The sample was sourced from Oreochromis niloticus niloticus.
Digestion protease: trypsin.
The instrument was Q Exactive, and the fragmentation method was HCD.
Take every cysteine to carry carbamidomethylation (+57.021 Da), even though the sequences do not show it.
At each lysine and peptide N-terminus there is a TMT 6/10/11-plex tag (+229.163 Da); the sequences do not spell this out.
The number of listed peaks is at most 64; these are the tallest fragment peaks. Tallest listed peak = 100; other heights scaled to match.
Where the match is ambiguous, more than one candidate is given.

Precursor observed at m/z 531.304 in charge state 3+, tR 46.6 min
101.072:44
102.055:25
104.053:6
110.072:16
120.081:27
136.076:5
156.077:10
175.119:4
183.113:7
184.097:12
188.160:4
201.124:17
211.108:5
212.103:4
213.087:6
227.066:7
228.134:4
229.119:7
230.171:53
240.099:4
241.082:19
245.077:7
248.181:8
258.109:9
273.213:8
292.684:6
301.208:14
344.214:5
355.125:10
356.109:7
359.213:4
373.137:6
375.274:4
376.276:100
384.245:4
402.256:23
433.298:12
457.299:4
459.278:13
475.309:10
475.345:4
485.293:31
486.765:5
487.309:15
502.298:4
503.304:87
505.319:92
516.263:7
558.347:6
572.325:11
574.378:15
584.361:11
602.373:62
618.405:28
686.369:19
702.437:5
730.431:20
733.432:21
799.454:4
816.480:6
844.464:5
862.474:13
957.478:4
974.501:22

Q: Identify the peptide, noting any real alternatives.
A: ATTVQEDLEK, 99%

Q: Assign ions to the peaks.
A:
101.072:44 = Imm-Q
102.055:25 = Imm-E
104.053:6 = unassigned
110.072:16 = unassigned
120.081:27 = unassigned
136.076:5 = unassigned
156.077:10 = unassigned
175.119:4 = unassigned
183.113:7 = internal TV-H2O
184.097:12 = unassigned
188.160:4 = unassigned
201.124:17 = internal TV
211.108:5 = unassigned
212.103:4 = unassigned
213.087:6 = unassigned
227.066:7 = internal ED-H2O
228.134:4 = internal VQ
229.119:7 = internal DL
230.171:53 = whole tag
240.099:4 = internal QE-H2O
241.082:19 = unassigned
245.077:7 = internal ED
248.181:8 = unassigned
258.109:9 = internal QE
273.213:8 = a1
292.684:6 = unassigned
301.208:14 = b1
344.214:5 = unassigned
355.125:10 = internal QED-H2O
356.109:7 = unassigned
359.213:4 = unassigned
373.137:6 = internal QED
375.274:4 = unassigned
376.276:100 = y1
384.245:4 = b2-H2O
402.256:23 = b2
433.298:12 = unassigned
457.299:4 = unassigned
459.278:13 = unassigned
475.309:10 = a3
475.345:4 = unassigned
485.293:31 = b3-H2O
486.765:5 = y6-H2O++
487.309:15 = y2-H2O
502.298:4 = unassigned
503.304:87 = b3
505.319:92 = y2
516.263:7 = unassigned
558.347:6 = unassigned
572.325:11 = unassigned
574.378:15 = a4
584.361:11 = b4-H2O
602.373:62 = b4
618.405:28 = y3
686.369:19 = unassigned
702.437:5 = a5
730.431:20 = b5
733.432:21 = y4
799.454:4 = unassigned
816.480:6 = unassigned
844.464:5 = y5-H2O
862.474:13 = y5
957.478:4 = b7-NH3
974.501:22 = b7

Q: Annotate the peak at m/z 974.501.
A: m/z 974.501, ion b7, the first 7 residues (ATTVQED), charge 1+.

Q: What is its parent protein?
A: Moesin a (MSN, A0A669F777), residues 479 to 488.

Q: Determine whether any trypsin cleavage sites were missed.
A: None.